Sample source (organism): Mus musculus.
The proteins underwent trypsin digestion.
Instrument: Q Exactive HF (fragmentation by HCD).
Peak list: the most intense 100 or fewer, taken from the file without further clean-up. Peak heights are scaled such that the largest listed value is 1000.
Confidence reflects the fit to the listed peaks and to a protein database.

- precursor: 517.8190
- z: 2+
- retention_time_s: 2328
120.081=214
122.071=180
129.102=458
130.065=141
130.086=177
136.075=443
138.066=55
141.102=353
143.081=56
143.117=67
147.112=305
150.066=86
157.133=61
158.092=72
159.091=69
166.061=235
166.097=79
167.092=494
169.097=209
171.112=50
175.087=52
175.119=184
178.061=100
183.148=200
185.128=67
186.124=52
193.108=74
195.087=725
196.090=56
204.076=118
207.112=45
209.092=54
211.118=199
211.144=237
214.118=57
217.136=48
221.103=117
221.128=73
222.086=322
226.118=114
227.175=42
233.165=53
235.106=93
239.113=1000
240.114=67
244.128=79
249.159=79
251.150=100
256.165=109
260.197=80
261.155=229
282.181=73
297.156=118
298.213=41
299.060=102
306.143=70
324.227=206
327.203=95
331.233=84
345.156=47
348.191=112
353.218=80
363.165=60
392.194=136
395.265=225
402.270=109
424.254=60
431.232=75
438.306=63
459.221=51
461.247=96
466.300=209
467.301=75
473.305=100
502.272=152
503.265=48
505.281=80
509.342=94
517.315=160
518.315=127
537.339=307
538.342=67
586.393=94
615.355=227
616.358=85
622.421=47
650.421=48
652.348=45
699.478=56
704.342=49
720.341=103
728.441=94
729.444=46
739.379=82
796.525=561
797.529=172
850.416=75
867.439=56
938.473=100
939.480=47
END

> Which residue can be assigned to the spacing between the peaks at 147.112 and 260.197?
The separation is 113.085, consistent with leucine or isoleucine (L/I) at residue mass 113.084.

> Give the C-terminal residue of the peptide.
Lysine (K)

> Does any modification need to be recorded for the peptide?
Nope.

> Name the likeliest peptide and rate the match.
1. THPLLAAALK (99%)

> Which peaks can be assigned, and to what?
y1-18 (129.102), y1-17 (130.086), y1 (147.112), a2 (211.118), int AAA (214.118), b2-18 (221.103), b2 (239.113), int LAA (256.165), y2 (260.197), int LLA (298.213), int PLL (324.227), int LAAA (327.203), y3 (331.233), int PLLA (395.265), y4 (402.270), int PLLAA (466.300), int PLLAA isotope (467.301), y5 (473.305), int PLLAAA (537.339), int PLLAAA isotope (538.342), y6 (586.393), b6-18 (615.355), b6-18 isotope (616.358), y7 (699.478), y8 (796.525), y8 isotope (797.529)

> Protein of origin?
Transducin beta-like protein 2 (Tbl2, Q9R099), residues 74 to 83.